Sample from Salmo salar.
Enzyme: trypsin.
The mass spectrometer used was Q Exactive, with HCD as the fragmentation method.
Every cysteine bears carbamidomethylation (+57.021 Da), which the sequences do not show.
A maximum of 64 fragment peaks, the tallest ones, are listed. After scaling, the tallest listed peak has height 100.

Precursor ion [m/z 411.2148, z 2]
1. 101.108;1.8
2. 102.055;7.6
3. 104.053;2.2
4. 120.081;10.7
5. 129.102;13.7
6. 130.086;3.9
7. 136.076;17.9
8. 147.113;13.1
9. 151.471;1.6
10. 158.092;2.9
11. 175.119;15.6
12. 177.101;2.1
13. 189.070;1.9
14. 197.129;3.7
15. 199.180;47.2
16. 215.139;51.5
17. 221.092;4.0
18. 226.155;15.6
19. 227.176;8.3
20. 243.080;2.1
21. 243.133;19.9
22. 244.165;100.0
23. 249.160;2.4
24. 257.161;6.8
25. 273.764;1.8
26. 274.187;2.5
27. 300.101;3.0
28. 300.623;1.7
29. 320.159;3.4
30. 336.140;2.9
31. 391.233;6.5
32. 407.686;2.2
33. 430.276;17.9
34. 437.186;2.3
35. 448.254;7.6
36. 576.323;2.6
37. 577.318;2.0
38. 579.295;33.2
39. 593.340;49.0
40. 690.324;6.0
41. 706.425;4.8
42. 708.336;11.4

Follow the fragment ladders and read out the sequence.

A neutral mass of 820.415 Da follows from the precursor at m/z 411.2148 with charge 2+.

y ions read from the C-terminal end; the starting point is water plus a proton (19.018):
y1 147.113: +128.095 = K
y2 244.165: +97.052 = P
y3 391.233: +147.068 = F
y4 448.254: +57.021 = G
y5 579.295: +131.041 = M
y6 708.336: +129.041 = E
The whole peptide (MH+) lies 113.09 above the last y ion, matching L/I

The spectrum matches LEMGFPK, whose calculated mass is 820.415 Da. Telling L from I takes more than these masses.

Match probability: 99%
Annotated peaks:
imm(K)	101.108
imm(E)	102.055
imm(M)	104.053
imm(F)	120.081
y1-H2O+	129.102
y1-NH3+	130.086
y1+	147.113
internal MG	189.070
a2+	215.139
y2-H2O+	226.155
b2+	243.133
y2+	244.165
internal MGF	336.140
y3+	391.233
y4+	448.254
y5+	579.295
y6-H2O+	690.324
y6+	708.336